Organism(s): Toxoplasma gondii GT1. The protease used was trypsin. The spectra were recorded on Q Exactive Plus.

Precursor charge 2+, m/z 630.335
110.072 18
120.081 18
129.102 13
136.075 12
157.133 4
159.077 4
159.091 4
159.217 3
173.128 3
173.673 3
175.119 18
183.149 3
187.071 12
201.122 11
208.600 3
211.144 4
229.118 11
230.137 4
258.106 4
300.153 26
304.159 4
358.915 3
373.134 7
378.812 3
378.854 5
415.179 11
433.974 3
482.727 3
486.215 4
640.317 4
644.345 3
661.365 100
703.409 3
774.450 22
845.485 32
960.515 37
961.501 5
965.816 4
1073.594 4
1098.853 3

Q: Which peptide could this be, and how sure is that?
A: ADIDALPIFER (very high, 99%)

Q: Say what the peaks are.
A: 661.365 -> y5, 960.515 -> y8, 845.485 -> y7, 300.153 -> b3, 774.450 -> y6, 120.081 -> immonium F, 175.119 -> y1, 187.071 -> b2, 201.122 -> internal DI-28, 415.179 -> b4, 229.118 -> internal DI, 159.077 -> a2, 486.215 -> b5, 304.159 -> y2, 1073.594 -> y9, 211.144 -> internal LP, 644.345 -> y5-17, 183.149 -> internal LP-28

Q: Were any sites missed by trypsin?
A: Zero missed sites.

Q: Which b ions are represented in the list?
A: b2, b3, b4 and b5.